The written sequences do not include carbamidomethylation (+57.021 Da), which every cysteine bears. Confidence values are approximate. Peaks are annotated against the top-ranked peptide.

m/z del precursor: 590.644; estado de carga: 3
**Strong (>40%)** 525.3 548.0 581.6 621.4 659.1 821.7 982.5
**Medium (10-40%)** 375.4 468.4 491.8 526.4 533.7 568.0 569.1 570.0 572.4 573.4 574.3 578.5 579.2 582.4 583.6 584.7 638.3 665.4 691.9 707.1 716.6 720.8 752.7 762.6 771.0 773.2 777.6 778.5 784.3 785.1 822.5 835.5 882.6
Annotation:
- y_4, 468.4
- y_5 +G, 525.3
- y_6 +L, 638.3
- y_8 +DE, 882.6
- y_12²⁺, 659.1
- y_13²⁺ +D, 716.6
- y_14²⁺ +I, 773.2
- y_15²⁺ +P, 821.7
- y_15³⁺, 548.0
- b_13²⁺, 720.8
- precursor-H2O³⁺, 584.7
- y_5+i, 526.4
Possible identities:
- KPIDYASLDELGHGVR 99%
Elemental formula: C78H124N22O25
Calculated mass: 1768.9108 Da
Intensity explained: 37%
Bonds covered: 9 of 15
Observed mass: 1768.910 Da

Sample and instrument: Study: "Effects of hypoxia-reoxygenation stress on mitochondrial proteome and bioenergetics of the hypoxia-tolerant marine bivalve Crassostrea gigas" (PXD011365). organism=Magallana gigas. Experimental condition: material: gill mitochondria; extract: phosphoprotein-enriched mitochondrial proteins. Proteolysis: trypsin. The fragment scans are low resolution (about ±0.5 m/z).